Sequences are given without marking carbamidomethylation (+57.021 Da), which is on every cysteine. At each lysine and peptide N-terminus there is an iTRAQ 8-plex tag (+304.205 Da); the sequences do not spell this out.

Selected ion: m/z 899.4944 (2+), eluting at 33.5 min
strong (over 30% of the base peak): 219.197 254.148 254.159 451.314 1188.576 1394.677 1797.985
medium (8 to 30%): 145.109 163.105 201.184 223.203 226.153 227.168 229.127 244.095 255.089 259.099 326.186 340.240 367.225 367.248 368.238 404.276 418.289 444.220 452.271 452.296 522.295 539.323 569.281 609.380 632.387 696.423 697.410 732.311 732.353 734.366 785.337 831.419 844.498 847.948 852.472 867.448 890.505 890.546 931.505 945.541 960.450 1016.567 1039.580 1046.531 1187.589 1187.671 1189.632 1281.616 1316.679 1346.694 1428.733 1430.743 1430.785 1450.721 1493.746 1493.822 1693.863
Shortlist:
#1 VVETFSEYPPLGR: 25%
#2 something unlisted: 75%
Measured neutral mass: 1796.974 Da
Ion assignments: y5+ (539.32), y12+ (1394.68), b1+ (404.28), b3+ (632.39), y5-NH3+ (522.30)

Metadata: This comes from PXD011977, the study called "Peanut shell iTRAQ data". The analysed material came from Arachis hypogaea. The enzyme used for digestion was trypsin. What were the spectra measured on? TripleTOF 5600.